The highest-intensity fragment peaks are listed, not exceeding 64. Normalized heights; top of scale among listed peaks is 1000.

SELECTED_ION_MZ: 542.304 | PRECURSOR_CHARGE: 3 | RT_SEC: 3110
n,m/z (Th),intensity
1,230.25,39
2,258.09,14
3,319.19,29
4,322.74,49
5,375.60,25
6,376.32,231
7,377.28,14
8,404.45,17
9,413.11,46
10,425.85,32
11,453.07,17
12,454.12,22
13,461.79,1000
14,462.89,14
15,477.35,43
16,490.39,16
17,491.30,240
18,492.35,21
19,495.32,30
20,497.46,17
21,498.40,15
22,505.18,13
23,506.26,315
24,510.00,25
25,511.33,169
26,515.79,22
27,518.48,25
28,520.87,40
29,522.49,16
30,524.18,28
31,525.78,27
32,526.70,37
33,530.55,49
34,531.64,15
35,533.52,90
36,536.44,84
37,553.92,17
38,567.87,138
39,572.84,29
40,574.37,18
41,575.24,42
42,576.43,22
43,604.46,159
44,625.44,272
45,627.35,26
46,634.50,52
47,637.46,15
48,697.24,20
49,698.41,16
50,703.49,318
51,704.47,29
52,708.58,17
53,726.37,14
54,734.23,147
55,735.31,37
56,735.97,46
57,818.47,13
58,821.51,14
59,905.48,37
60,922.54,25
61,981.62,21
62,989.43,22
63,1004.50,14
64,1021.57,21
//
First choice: (tmt)-REEYDVLDK(tmt) 0.99
Modifications: a TMT 6/10/11-plex tag on the N-terminus and a TMT 6/10/11-plex tag on K9
Bonds covered: 5 of 8
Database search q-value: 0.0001
Source protein: T-cell surface glycoprotein CD3 zeta chain (CD247, P20963)
Location: 80-88
Observed mass: 1623.890 Da
Peak annotations: b3^2 (322.74) | y1 (376.32) | y1+i (377.28) | b5^2 (461.79) | y2 (491.30) | y2+i (492.35) | b6^2 (511.33) | precursor-H2O^3 (536.44) | b7^2 (567.87) | y3 (604.46) | b8^2 (625.44) | b3-NH3 (627.35) | y4 (703.49) | y4+i (704.47) | b5 (922.54) | y6 (981.62) | b6 (1021.57)

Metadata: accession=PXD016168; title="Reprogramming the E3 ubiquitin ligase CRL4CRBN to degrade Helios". The sample material stems from Homo sapiens. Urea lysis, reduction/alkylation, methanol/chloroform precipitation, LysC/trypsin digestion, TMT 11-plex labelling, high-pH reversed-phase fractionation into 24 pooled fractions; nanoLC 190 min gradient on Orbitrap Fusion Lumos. Experimental condition: run type: fraction series; strain: Jurkat; material: cells; health: T-cell acute lymphoblastic leukemia cell line; time: 4 hours; tmt channels: vehicle (DMSO) x3, ALV1 1 µM, ALV2 1 µM; fraction: 8. The proteins were cleaved with trypsin. The peptide ions were fragmented by CID; the mass spectrometer was Orbitrap Fusion Lumos. The fragment scans are low resolution (about ±0.5 m/z).